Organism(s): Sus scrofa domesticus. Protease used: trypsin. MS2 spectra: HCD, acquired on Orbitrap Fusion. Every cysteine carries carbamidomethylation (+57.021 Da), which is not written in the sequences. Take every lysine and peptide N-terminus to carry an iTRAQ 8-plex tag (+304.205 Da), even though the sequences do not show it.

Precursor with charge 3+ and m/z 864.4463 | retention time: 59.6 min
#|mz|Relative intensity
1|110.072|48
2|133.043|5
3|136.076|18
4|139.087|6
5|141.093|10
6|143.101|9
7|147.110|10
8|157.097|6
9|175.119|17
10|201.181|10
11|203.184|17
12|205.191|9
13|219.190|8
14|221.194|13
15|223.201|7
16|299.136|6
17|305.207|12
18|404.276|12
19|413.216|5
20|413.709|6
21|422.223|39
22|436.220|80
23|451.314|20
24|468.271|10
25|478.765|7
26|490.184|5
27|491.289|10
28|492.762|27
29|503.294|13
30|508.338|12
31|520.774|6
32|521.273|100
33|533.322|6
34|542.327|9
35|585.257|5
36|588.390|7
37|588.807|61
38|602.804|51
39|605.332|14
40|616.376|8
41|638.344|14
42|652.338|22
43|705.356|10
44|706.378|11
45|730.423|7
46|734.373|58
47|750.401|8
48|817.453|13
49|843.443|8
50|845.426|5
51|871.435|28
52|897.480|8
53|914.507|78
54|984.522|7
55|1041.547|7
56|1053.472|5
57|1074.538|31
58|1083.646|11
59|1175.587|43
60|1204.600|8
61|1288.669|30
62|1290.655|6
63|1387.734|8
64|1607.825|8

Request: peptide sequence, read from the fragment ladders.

Precursor m/z 864.4463 at 3+ works out to 2590.317 Da neutral mass.

With water plus a proton (19.018) as the starting point, the y ladder from the C-terminus reads:
y1 175.119: +156.101 = R
y(n) 503.294: +328.175 = an unresolved gap
y(n) 616.376: +113.082 = L/I
y(n) 730.423: +114.047 = N
y(n) 817.453: +87.030 = S
y(n) 914.507: +97.054 = P
y(n) 1074.538: +160.031 = C(+57.02)
y(n) 1175.587: +101.049 = T
y(n) 1288.669: +113.082 = L/I
y(n) 1387.734: +99.065 = V
y(n) 1607.825: +220.091 = a gap that fits G + Y (order open)
From the last y ion to the intact peptide (MH+): 983.50 = an unresolved gap

b ladder (N-terminus first), start = proton (1.007):
b1 491.289: +490.282 = W with the terminal +304.21
b2 605.332: +114.043 = N
b3 734.373: +129.041 = E
b4 871.435: +137.062 = H
b5 984.522: +113.087 = L/I
b6 1041.547: +57.025 = G
b7 1204.600: +163.053 = Y

Reading, N- to C-terminus: WNEHLGYVLTCPSNL[gap 328.175]R (unresolved stretches are given as masses). Any L could be I.

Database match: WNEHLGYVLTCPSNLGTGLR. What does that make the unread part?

GTGL weighs 328.175, for the gap of 328.175.
The peptide's calculated mass is 2590.327 Da.

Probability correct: 0.99
Fragment ions: 110.07 (imm(H)) | 133.04 (imm(C(cam))) | 136.08 (imm(Y)) | 175.12 (y1+) | 299.14 (int(PSN)) | 436.22 (b4++) | 491.29 (b1+) | 492.76 (b5++) | 503.29 (y5+) | 521.27 (b6++) | 602.80 (b7++) | 605.33 (b2+) | 616.38 (y6+) | 652.34 (b8++) | 706.38 (a3+) | 730.42 (y7+) | 734.37 (b3+) | 750.40 (b10-H2O++) | 817.45 (y8+) | 843.44 (a4+) | 871.44 (b4+) | 897.48 (y9-NH3+) | 914.51 (y9+) | 984.52 (b5+) | 1041.55 (b6+) | 1074.54 (y10+) | 1175.59 (y11+) | 1204.60 (b7+) | 1288.67 (y12+) | 1387.73 (y13+) | 1607.83 (y15+)